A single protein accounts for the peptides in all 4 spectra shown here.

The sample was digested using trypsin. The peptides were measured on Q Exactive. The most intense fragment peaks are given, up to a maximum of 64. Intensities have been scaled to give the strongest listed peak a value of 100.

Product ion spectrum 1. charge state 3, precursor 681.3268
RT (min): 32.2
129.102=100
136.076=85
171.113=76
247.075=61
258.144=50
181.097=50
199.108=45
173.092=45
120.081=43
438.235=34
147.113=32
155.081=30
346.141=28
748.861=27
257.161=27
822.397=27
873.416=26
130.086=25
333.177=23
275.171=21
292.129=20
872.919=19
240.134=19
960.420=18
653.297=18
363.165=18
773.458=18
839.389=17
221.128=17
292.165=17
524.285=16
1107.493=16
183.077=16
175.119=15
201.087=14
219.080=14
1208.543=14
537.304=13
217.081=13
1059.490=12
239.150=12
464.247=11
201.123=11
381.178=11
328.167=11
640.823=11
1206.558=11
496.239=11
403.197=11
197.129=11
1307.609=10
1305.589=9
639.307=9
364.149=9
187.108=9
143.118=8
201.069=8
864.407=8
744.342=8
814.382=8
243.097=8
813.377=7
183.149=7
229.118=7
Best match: EAPTFSEAMRQGAEVYQK (firm, 99%)
Fragment annotation:
- y_1-H2O, 129.102
- immonium Y, 136.076
- y_2-NH3, 258.144
- a_2, 173.092
- immonium F, 120.081
- y_3, 438.235
- y_1, 147.113
- int. FSE-H2O, 346.141
- y_13²⁺, 748.861
- y_2-H2O, 257.161
- y_14²⁺, 822.397
- y_15²⁺ iso1, 873.416
- y_1-NH3, 130.086
- y_2, 275.171
- y_15²⁺, 872.919
- b_12²⁺, 653.297
- b_2-H2O, 183.077
- b_2, 201.087
- y_4, 537.304
- b_4-H2O, 381.178
- y_11²⁺, 640.823
- b_12, 1305.589
- int. FSE, 364.149
- y_15-NH3²⁺, 864.407

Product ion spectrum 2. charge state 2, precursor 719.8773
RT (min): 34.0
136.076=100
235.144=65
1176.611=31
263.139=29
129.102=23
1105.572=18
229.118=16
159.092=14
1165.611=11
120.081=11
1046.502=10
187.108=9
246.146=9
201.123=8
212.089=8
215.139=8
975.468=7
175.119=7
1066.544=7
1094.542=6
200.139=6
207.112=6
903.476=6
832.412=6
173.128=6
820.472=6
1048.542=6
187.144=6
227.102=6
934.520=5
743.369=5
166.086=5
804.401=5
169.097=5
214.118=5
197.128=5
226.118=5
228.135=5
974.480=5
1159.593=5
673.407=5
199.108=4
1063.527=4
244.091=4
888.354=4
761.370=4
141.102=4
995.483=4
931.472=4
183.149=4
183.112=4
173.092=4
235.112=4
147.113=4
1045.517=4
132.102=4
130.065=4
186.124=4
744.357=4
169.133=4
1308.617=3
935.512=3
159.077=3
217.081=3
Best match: VYAGNNFRTAVNL (firm, 99%)
Fragment annotation:
- immonium Y, 136.076
- a_2, 235.144
- y_11, 1176.611
- b_2, 263.139
- y_10, 1105.572
- y_2-NH3, 229.118
- immonium F, 120.081
- y_2, 246.146
- a_10, 1066.544
- b_10, 1094.542
- y_7, 820.472
- y_9, 1048.542
- y_8, 934.520
- int. VN, 214.118
- y_2-H2O, 228.135
- y_11-NH3, 1159.593
- y_6, 673.407
- int. TA, 173.092
- y_1, 132.102
- int. VN-CO, 186.124

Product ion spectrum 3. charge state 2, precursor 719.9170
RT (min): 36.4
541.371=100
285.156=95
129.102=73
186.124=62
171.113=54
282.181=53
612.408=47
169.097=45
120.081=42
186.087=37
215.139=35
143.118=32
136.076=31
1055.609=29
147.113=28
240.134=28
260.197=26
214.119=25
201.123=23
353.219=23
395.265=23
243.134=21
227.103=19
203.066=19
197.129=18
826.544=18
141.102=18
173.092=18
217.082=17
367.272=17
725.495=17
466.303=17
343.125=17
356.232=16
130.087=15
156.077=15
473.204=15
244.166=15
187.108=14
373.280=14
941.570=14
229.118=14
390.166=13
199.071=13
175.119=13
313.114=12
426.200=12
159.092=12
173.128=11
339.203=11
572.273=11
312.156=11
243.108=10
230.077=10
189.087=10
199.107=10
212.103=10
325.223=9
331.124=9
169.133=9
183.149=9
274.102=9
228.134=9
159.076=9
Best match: VANVNDTIAPALIK (firm, 99%)
Fragment annotation:
- y_5, 541.371
- b_3, 285.156
- y_1-H2O, 129.102
- b_2, 171.113
- int. IAP, 282.181
- y_6, 612.408
- a_2, 143.118
- y_10, 1055.609
- y_1, 147.113
- int. APA, 240.134
- y_2, 260.197
- int. IAPA, 353.219
- int. PALI, 395.265
- y_8, 826.544
- y_7, 725.495
- y_1-NH3, 130.087
- y_3, 373.280
- y_9, 941.570
- int. NDT-H2O, 313.114
- int. NDT, 331.124

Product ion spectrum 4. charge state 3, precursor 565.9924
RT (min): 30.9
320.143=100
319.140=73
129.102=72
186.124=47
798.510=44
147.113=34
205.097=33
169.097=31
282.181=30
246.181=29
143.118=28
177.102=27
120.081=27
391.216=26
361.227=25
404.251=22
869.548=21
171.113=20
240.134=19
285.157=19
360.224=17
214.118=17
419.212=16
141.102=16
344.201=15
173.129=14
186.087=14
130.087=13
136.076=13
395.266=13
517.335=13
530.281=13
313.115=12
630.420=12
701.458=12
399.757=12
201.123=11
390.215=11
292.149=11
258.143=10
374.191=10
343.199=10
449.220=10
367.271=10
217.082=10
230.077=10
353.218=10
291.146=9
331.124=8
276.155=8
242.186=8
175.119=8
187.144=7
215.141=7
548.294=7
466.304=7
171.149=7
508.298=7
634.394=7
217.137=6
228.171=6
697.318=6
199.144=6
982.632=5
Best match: VANVNDTIAPALIKEK (firm, 99%)
Fragment annotation:
- y_1-H2O, 129.102
- y_7, 798.510
- y_1, 147.113
- int. IAP, 282.181
- a_2, 143.118
- y_3, 404.251
- y_8, 869.548
- b_2, 171.113
- int. APA, 240.134
- b_3, 285.157
- y_1-NH3, 130.087
- int. PALI, 395.266
- y_4, 517.335
- int. NDT-H2O, 313.115
- y_5, 630.420
- y_6, 701.458
- y_7²⁺, 399.757
- y_2-H2O, 258.143
- int. IAPA, 353.218
- int. NDT, 331.124
- y_2, 276.155
- b_7-NH3, 697.318
- y_9, 982.632

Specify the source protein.
Enolase (ENO, Q9HDT3, Alternaria alternata).

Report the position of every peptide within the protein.
VANVNDTIAPALIK (66-79), VANVNDTIAPALIKEK (66-81), EAPTFSEAMRQGAEVYQK (175-192), VYAGNNFRTAVNL (426-438).

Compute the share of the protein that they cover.
47 of its 438 residues (11%).